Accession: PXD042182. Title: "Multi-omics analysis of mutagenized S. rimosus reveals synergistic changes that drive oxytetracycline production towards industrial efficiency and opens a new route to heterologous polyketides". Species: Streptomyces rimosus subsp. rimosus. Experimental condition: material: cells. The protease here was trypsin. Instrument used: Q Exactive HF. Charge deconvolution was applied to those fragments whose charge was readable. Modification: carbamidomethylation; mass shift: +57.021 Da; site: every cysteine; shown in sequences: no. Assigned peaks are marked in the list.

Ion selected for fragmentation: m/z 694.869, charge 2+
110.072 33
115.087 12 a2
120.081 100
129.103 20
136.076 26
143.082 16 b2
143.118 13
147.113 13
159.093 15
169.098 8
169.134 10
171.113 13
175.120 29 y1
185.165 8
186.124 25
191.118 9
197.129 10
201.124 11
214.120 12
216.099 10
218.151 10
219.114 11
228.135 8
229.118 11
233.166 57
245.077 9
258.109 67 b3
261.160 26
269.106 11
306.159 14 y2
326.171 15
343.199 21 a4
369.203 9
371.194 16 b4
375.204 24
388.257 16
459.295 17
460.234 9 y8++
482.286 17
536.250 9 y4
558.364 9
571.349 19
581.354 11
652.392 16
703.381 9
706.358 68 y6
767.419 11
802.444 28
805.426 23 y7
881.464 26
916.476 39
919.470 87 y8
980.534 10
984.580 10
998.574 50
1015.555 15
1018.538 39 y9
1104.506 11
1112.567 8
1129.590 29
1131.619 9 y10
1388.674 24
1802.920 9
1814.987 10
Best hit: AADLVNVGLTEMR - 90%
Modified residues: none
Calculated mass: 1387.7129 Da
Share of listed intensity explained: 31%
Backbone bonds with an ion: 9 of 12
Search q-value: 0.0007
Organism: Streptomyces rimosus
Residues whose order the peaks leave open: G8-L9, T10-E11